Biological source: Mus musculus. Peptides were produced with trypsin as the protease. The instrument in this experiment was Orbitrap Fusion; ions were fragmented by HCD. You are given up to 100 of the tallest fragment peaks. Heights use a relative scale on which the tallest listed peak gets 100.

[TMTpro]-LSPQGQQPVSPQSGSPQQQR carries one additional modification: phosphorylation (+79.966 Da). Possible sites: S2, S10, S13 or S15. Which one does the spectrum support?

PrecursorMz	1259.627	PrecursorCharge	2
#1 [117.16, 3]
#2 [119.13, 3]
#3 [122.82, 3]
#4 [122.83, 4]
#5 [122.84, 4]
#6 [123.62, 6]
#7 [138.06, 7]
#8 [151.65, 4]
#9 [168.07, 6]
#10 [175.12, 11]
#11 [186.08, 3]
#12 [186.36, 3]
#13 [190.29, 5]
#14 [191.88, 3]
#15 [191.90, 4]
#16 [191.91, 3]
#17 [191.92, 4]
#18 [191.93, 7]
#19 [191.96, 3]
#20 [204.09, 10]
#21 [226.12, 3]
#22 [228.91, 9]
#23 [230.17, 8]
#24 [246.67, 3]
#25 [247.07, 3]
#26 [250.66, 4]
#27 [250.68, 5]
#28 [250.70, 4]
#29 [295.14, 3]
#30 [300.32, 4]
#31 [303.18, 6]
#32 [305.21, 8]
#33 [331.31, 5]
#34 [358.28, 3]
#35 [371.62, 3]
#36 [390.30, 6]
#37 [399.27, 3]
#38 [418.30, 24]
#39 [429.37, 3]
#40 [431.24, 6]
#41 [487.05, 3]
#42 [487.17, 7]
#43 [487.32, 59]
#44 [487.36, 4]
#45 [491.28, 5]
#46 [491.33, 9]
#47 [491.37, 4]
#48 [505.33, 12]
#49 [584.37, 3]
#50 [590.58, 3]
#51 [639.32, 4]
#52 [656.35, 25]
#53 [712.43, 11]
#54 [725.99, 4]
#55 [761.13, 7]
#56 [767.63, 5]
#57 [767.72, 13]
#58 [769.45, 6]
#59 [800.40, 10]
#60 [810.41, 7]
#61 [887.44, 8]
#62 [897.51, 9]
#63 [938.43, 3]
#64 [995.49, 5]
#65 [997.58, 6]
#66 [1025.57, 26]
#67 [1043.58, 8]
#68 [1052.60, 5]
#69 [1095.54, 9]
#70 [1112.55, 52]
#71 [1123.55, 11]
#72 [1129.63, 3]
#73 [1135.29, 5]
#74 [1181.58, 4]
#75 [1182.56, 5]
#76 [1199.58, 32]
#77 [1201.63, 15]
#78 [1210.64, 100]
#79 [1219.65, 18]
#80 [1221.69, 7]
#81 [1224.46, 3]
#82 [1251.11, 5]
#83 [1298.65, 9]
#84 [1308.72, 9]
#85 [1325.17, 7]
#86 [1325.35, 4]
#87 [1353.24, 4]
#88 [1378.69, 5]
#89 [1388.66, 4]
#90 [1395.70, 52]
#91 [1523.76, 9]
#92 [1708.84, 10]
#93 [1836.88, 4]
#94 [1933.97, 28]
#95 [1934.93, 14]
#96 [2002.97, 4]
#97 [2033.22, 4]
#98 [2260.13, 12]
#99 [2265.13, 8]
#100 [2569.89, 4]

S2 is the modified position, so the peptide reads [TMTpro]-LS[Phospho]PQGQQPVSPQSGSPQQQR. On the basis of y(11) at 1199.58, y(13) at 1395.70 and y(18) at 1933.97, the site that fits is S2, not S10. With the modification on S2 there is a fit to y(10) at 1112.55, y(11) at 1199.58 and y(13) at 1395.70; with it on S13 there is not. For y(10) at 1112.55, y(11) at 1199.58 and y(13) at 1395.70, S2 gives a match and placement on S15 gives none.

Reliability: very strong, 99%
Labelled peaks: 175.12 = y(1) | 303.18 = y(2) | 431.24 = y(3) | 656.35 = y(5) | 800.40 = y(7) | 887.44 = y(8) | 1112.55 = y(10) | 1199.58 = y(11) | 1298.65 = y(12) | 1395.70 = y(13) | 1523.76 = y(14) | 1708.84 = y(16) | 1933.97 = y(18) | 418.30 = b(1) | 810.41 = b(4) | 995.49 = b(6) | 1123.55 = b(7) | 639.32 = y(5)-NH3 | 1181.58 = y(11)-H2O | 1182.56 = y(11)-NH3 | 1378.69 = y(13)-NH3 | 2002.97 = y(19)-H3PO4 | 487.32 = b(2)-H3PO4 | 584.37 = b(3)-H3PO4 | 712.43 = b(4)-H3PO4 | 769.45 = b(5)-H3PO4 | 897.51 = b(6)-H3PO4 | 1025.57 = b(7)-H3PO4 | 1221.69 = b(9)-H3PO4 | 1308.72 = b(10)-H3PO4 | 390.30 = a(1) | 1210.64 = precursor-H3PO4++ | 1251.11 = precursor-NH3++ | 226.12 = PQ internal | 305.21 = tag ion